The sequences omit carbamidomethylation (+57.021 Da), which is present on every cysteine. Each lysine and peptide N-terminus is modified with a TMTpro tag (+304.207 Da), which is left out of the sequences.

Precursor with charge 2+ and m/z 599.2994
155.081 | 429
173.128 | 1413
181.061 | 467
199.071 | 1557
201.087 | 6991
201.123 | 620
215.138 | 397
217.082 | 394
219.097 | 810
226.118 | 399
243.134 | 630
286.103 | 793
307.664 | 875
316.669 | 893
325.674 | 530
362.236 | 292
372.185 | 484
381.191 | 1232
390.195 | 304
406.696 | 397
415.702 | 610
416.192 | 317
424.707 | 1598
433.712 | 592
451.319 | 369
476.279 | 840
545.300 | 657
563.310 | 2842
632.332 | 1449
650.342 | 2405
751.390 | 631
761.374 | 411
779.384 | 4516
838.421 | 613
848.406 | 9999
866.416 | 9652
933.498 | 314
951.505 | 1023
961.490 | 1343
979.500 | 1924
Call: GNSSESIEA (near certain, 99%)
Modified residues: only the fixed ones | Precursor error: -0.3 ppm | Bonds covered: 7 of 8 | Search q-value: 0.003
Matched peaks: [(173.128, "int(SI-CO)"), (199.071, "int(SE-H2O)"), (201.087, "y2-H2O"), (201.123, "int(SI)"), (215.138, "int(IE-CO)"), (217.082, "int(SE)"), (219.097, "y2"), (243.134, "int(IE)"), (362.236, "b1"), (476.279, "b2"), (545.300, "b3-H2O"), (563.310, "b3"), (632.332, "b4-H2O"), (650.342, "b4"), (751.390, "a5"), (761.374, "b5-H2O"), (779.384, "b5"), (838.421, "a6"), (848.406, "b6-H2O"), (866.416, "b6"), (951.505, "a7"), (961.490, "b7-H2O"), (979.500, "b7")]

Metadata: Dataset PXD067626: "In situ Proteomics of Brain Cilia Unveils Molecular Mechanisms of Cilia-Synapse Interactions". The sample derives from Mus musculus. Recorded for this sample: extract: streptavidin-enriched biotinylated proteins; fraction: fraction 1. Proteolysis was carried out with trypsin. Fragmentation was carried out by HCD.